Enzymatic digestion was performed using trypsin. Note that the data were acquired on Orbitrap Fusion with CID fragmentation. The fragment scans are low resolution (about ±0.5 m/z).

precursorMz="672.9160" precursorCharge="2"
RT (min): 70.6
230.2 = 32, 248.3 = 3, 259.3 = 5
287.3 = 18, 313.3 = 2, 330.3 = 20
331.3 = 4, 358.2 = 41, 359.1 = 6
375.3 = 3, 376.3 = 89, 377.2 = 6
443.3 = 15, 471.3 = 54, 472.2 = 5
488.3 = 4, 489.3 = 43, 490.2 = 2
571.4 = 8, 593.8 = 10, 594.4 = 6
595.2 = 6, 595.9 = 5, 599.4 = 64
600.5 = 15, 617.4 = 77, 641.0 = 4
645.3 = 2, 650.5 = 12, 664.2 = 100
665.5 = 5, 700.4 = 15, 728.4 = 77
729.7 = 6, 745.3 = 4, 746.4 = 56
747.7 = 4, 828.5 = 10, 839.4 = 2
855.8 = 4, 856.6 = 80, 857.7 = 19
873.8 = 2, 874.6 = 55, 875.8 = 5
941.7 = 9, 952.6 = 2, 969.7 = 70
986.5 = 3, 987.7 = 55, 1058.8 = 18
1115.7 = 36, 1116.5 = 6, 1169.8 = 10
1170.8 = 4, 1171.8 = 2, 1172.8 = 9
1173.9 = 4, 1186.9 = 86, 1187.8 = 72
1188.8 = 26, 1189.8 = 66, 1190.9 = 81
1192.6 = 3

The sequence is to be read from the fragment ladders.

Neutral precursor mass: 1343.817 Da, from m/z 672.9160 at charge 2+.

Starting from water plus a proton (19.018), the y series reads from the C-terminus:
y1 376.3: +357.3 = K(+229.16)
y2 489.3: +113.0 = L/I
y3 617.4: +128.1 = Q
y4 746.4: +129.0 = E
y5 874.6: +128.2 = Q
y6 987.7: +113.1 = L/I
y7 1058.8: +71.1 = A
Interval from the last y ion to the full peptide (MH+): 286.0 = G with the terminal +229.16

Starting from a proton (1.007), the b series reads from the N-terminus:
b1 287.3: +286.3 = G with the terminal +229.16
b2 358.2: +70.9 = A
b3 471.3: +113.1 = L/I
b4 599.4: +128.1 = Q
b5 728.4: +129.0 = E
b6 856.6: +128.2 = Q
b7 969.7: +113.1 = L/I
Step from the last b ion to MH+ less water: 357.1 = K(+229.16)

The sequence assigned to this spectrum is [+229.1629]-GALQEQIK[+229.1629], and its computed mass is 1343.818 Da. The ladders do not distinguish L from I.

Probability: 99%
Explained peaks: y1 at 376.3; y2 at 489.3; y3 at 617.4; y4 at 746.4; y5 at 874.6; y6 at 987.7; y7 at 1058.8; b1 at 287.3; b2 at 358.2; b3 at 471.3; b4 at 599.4; b5 at 728.4; b6 at 856.6; b7 at 969.7; b7-NH3 at 952.6; a1 at 259.3; a2 at 330.3; a3 at 443.3; a4 at 571.4; a5 at 700.4; a6 at 828.5; a7 at 941.7; precursor-H2O++ at 664.2; b2 M+1 at 359.1; y1 M+1 at 377.2; b3 M+1 at 472.2; y2 M+1 at 490.2; b6 M+1 at 857.7